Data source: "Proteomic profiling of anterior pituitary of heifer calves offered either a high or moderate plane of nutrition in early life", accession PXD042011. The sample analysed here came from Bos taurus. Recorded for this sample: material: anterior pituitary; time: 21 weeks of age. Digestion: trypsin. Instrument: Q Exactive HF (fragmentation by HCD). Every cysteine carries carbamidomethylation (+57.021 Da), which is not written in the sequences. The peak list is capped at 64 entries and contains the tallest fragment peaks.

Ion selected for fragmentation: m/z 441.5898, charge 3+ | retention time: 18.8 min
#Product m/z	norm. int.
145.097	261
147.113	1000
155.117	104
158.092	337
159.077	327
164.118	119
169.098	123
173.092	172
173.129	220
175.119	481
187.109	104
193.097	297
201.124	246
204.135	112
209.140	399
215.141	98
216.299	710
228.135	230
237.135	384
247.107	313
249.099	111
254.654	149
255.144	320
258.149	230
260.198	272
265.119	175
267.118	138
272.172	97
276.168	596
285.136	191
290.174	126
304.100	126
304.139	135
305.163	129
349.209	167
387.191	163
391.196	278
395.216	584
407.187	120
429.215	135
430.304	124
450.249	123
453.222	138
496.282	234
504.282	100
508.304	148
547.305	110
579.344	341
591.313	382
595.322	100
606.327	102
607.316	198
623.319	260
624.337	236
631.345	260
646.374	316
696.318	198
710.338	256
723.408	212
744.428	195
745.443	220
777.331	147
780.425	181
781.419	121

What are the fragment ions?
147.113: y1 +K, 631.345: y5, 744.428: y6 +L, 395.216: b3 +TRH, 508.304: b4 +L, 254.654: b4 2+, 579.344: b5 +A, 290.174: b5 2+, 258.149: y2-H2O, 387.191: y3-NH3

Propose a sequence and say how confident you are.
TRHLALNLQEK - 0.98

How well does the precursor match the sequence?
The computed m/z is 441.5895; the error is therefore +0.7 ppm.

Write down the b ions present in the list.
b3, b4 and b5.